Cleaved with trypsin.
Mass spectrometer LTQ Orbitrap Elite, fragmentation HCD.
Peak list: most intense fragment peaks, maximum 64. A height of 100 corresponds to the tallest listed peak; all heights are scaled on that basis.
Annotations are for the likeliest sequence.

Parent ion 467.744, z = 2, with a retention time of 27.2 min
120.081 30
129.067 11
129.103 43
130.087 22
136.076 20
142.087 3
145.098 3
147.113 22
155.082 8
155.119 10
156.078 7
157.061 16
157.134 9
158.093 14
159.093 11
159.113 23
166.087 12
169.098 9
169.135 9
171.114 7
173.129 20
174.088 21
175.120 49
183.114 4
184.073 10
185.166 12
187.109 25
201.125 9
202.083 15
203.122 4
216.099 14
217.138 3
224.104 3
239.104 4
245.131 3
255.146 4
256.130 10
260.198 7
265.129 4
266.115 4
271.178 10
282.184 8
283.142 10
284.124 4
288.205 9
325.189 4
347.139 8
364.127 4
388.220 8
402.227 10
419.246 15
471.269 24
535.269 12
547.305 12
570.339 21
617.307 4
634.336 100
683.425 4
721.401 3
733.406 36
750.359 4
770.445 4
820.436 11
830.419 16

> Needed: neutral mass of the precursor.
In daltons, 933.473, from (m/z − 1.00728) × 2.

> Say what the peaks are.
{"175.120": "y_1", "288.205": "y_2", "419.246": "y_3", "547.305": "y_4", "634.336": "y_5", "733.406": "y_6", "820.436": "y_7", "202.083": "b_2", "158.093": "y_1-NH3", "271.178": "y_2-NH3", "617.307": "y_5-NH3", "184.073": "b_2-H2O", "283.142": "b_3-H2O", "284.124": "b_3-NH3", "174.088": "a_2", "347.139": "SQM internal"}

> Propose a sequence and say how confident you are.
NSVSQMLR
Assignment confidence: secure

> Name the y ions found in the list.
y1, y2, y3, y4, y5, y6 and y7.

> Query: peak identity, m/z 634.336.
m/z 634.336 is labelled y_5, which refers to the last 5 residues (SQMLR), charge 1+.

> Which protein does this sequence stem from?
DNA-directed RNA polymerase I subunit RPA2 (POLR1B, Q9H9Y6), residues 280 to 287.

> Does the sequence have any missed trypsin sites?
None present.